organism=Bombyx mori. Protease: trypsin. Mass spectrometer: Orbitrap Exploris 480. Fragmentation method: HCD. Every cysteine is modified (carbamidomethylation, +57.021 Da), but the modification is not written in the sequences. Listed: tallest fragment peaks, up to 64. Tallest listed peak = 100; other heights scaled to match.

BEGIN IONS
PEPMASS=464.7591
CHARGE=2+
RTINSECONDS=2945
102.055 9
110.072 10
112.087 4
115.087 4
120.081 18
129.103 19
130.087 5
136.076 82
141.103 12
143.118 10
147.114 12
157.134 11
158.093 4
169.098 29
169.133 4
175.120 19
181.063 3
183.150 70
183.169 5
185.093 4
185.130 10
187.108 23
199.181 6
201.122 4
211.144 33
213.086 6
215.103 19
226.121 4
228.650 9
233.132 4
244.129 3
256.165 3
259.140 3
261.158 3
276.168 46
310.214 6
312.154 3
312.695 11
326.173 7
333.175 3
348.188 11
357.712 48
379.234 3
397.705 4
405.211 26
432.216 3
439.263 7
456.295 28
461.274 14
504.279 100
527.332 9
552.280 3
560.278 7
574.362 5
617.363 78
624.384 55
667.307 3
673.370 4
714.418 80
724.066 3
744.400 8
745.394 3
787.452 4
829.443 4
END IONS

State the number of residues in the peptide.
It contains 8 residues.

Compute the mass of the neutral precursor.
927.504 Da, i.e. (m/z − 1.00728) × 2.

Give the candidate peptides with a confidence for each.
VDPLVETR - 99%

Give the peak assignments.
102.055 is E immonium, 112.087 is R-17 immonium, 158.093 is y1-17, 175.120 is y1, 183.150 is internal PL-28, 185.093 is internal DP-28, 187.108 is a2, 211.144 is internal PL, 213.086 is internal DP, 215.103 is b2, 244.129 is y4-17^2, 259.140 is y2-17, 276.168 is y2, 310.214 is internal PLV, 312.154 is b3, 326.173 is internal DPL, 357.712 is y6^2, 405.211 is y3, 504.279 is y4, 617.363 is y5, 714.418 is y6, 829.443 is y7

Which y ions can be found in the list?
y1, y2, y3, y4, y5, y6 and y7.

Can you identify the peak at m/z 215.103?
m/z 215.103 is assigned as b2, that is, the first 2 residues (VD), charge 1+.

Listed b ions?
b2 and b3.